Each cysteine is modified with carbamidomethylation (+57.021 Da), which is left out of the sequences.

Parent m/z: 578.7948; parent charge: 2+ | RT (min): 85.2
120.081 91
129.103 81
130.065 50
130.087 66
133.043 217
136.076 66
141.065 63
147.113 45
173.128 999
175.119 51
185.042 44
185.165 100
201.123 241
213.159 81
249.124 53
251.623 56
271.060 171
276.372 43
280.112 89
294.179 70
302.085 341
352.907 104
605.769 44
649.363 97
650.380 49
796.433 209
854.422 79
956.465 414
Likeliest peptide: TVCFAGNLFK [99%]
Modified residues: only the fixed ones
Molecular formula: C53H81N13O14S
Monoisotopic mass: 1155.5747 Da
Mass error: +0.3 ppm
Neutral mass: 1155.575 Da
Annotated peaks: 147.113: y1 +K, 294.179: y2 +F, 649.363: y6, 796.433: y7 +F, 956.465: y8 +C, 201.123: b2 +TV, 129.103: y1-H2O, 130.087: y1-NH3, 173.128: a2, 120.081: immonium F, 133.043: immonium C(cam)

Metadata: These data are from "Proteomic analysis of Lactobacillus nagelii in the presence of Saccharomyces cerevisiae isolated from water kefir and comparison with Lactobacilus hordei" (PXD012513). Conditions of this sample: organism: Liquorilactobacillus hordei; strain: TMW 1.1822; material: whole culture cells; treatment: none (single culture); time: 10 hour; medium: water kefir medium. Proteolysis was carried out with trypsin. Spectra from Q Exactive HF, fragmentation method HCD.